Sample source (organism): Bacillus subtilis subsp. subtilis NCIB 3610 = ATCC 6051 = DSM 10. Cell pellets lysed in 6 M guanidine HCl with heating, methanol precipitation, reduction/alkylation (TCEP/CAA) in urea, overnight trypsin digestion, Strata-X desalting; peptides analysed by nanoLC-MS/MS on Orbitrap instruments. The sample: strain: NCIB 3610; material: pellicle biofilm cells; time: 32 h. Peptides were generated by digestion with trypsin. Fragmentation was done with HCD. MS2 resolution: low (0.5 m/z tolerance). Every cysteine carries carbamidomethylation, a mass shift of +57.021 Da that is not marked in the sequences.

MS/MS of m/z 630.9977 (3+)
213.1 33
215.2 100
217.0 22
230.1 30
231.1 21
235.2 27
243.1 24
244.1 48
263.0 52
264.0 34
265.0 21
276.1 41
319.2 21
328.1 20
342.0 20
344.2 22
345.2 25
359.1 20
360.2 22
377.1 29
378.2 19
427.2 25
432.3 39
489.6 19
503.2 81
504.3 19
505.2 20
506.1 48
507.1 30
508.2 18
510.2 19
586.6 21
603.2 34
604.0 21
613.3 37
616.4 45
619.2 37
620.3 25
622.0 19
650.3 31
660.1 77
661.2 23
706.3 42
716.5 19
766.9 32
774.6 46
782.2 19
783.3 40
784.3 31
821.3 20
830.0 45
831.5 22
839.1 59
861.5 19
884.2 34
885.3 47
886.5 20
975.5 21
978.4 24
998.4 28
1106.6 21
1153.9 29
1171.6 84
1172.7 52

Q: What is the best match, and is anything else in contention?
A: NDETLLVQSGKPVGMFR, 99%

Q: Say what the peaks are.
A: 510.2 = y4+, 706.3 = y6+, 978.4 = y9+, 489.6 = y9++, 1106.6 = y10+, 603.2 = y11++, 660.1 = y12++, 716.5 = y13++, 766.9 = y14++, 831.5 = y15++, 230.1 = b2+, 359.1 = b3+, 342.0 = b3-NH3+

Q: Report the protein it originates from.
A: Urocanate hydratase (hutU, P25503), residues 73 to 89.

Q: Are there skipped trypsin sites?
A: Zero.

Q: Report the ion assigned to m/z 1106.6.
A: The peak at m/z 1106.6 comes from y10+, that is, the last 10 residues (QSGKPVGMFR), charge 1+.

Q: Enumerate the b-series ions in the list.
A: b2 and b3.